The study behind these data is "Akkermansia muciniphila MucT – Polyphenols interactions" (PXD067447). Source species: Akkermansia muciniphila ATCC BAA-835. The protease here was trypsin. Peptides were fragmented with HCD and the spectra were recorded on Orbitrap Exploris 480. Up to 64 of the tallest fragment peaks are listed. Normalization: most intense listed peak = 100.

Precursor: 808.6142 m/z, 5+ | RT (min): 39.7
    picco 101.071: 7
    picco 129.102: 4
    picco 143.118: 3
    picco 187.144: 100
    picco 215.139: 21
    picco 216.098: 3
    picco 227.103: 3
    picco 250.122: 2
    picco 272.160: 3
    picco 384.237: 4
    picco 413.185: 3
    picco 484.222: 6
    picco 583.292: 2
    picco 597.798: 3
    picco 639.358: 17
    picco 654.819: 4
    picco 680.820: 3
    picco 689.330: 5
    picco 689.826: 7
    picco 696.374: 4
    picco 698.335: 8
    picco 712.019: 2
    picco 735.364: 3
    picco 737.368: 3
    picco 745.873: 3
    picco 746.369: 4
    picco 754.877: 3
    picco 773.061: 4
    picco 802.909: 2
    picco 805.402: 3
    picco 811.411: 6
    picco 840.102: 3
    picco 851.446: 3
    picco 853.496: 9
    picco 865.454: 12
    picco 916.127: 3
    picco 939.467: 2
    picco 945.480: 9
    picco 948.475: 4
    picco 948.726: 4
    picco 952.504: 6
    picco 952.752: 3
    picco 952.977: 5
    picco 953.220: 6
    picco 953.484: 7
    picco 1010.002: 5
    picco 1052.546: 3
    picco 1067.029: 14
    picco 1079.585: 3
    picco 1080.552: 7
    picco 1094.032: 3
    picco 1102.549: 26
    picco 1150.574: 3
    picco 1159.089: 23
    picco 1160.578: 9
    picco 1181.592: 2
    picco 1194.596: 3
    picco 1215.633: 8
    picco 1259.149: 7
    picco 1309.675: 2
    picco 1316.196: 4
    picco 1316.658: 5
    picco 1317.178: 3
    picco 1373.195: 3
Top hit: TIGAVRPSAPESQNNSLLANEGMYTKKELQDLVAYCK
How sure: 0.99
Other possibilities: none
Modified residues: none; Chemical formula: C174H284N48O58S2; Theoretical neutral mass: 4038.0191 Da; Precursor mass error: +3.9 ppm; Share of listed intensity explained: 70%; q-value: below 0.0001; Protein match: beta-N-acetylhexosaminidase (Amuc_1032, B2UQX3); Species: Akkermansia muciniphila
Fragment matches:
* 187.144 = a2+
* 1102.549 = y19++
* 1159.089 = y20++
* 215.139 = b2+
* 1067.029 = y18++
* 853.496 = b9+
* 1160.578 = b23-H2O++
* 945.480 = y16++
* 1215.633 = y21++
* 953.484 = b27+++
* 1259.149 = y22++
* 101.071 = Q immonium
* 484.222 = y4+
* 811.411 = y7+
* 1010.002 = y17++
* 773.061 = y20+++
* 129.102 = y1-H2O+
* 384.237 = int(GAVR)
* 696.374 = y6+
* 805.402 = b16++
* 1079.585 = b11+
* 1373.195 = y24++
* 1094.032 = y19-NH3++
* 1150.574 = y20-NH3++
* 272.160 = b3+
* 413.185 = y3+
* 851.446 = y14++
* 735.364 = y19+++
* 1052.546 = y9+
* 227.103 = int(PE)
* 216.098 = int(SQ)
* 583.292 = y5+
* 1181.592 = y10+
* 1309.675 = y11+
* 250.122 = y2+
* 939.467 = y8+